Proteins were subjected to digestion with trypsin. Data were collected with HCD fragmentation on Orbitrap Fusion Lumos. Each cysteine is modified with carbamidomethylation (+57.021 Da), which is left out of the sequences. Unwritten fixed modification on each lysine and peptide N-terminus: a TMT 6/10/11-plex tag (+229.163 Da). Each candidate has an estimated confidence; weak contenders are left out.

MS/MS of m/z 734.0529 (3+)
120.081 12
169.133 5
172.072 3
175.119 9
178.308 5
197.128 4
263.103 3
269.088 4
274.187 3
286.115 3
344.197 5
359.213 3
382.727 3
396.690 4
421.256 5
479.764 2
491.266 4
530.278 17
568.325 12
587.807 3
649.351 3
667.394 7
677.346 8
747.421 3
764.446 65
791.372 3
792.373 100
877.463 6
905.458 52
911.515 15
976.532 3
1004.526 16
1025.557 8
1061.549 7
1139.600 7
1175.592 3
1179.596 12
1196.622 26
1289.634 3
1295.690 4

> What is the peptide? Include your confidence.
EGNFDLVGNNFPVFFVR, high, 99%

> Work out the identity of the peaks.
120.081 is imm(F), 169.133 is PV-CO internal, 172.072 is GN internal, 175.119 is y1, 197.128 is PV internal, 263.103 is FD internal, 274.187 is y2, 286.115 is GNN internal, 344.197 is FPV internal, 359.213 is b1, 382.727 is y6(2+), 421.256 is y3, 491.266 is FPVF internal, 530.278 is b3, 568.325 is y4, 649.351 is a4, 667.394 is y5, 677.346 is b4, 747.421 is y6-NH3, 764.446 is y6, 792.373 is b5, 877.463 is a6, 905.458 is b6, 911.515 is y7, 976.532 is a7, 1004.526 is b7, 1025.557 is y8, 1061.549 is b8, 1139.600 is y9, 1175.592 is b9, 1179.596 is y10-NH3, 1196.622 is y10, 1289.634 is b10, 1295.690 is y11

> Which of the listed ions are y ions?
y1, y2, y3, y4, y5, y6, y7, y8, y9, y10 and y11.

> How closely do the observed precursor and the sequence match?
The error is +2.4 ppm relative to the theoretical m/z of 734.0511.

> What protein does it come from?
Catalase-1 (CAT1, Q96528), residues 130 to 146 (not unique: other genes encoding it, 1).

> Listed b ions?
b1, b3, b4, b5, b6, b7, b8, b9 and b10.